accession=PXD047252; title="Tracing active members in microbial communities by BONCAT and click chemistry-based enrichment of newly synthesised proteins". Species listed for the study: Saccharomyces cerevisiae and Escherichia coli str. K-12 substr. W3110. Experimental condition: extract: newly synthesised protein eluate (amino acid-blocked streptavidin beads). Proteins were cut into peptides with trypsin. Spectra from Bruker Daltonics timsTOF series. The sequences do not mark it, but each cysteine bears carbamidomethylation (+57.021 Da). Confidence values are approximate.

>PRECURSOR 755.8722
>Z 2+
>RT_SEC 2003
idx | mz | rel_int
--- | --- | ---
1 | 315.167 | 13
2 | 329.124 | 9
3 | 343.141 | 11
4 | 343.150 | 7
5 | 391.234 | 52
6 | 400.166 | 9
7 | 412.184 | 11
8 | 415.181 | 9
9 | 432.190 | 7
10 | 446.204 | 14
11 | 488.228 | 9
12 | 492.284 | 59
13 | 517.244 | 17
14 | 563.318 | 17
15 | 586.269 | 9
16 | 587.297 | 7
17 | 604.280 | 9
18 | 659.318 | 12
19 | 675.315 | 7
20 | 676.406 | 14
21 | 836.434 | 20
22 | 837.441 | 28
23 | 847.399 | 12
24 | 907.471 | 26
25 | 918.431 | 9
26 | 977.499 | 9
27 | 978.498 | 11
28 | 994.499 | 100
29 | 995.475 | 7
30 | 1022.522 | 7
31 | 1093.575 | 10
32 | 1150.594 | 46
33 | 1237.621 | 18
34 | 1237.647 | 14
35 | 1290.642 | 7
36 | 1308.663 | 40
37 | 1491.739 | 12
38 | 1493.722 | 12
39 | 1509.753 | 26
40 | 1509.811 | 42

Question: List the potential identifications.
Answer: {"AMASGVSACLATPFK": "99%"}

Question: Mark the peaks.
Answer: 994.499 y9, 492.284 y4, 391.234 y3, 1150.594 y11, 1308.663 y13, 907.471 y8, 836.434 y7, 1237.621 y12, 517.244 b6, 563.318 y5, 676.406 y6, 446.204 int. CLAT, 315.167 int. ASGV, 343.141 b4-H2O, 1093.575 y10, 400.166 b5-H2O, 586.269 b7-H2O, 604.280 b7, 675.315 b8, 432.190 int. SACL, 1290.642 y13-H2O

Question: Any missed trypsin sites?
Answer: No missed cleavages.

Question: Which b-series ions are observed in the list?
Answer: b6, b7 and b8.

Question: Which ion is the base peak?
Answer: m/z 994.499 represents y9, namely the last 9 residues (SACLATPFK), charge 1+.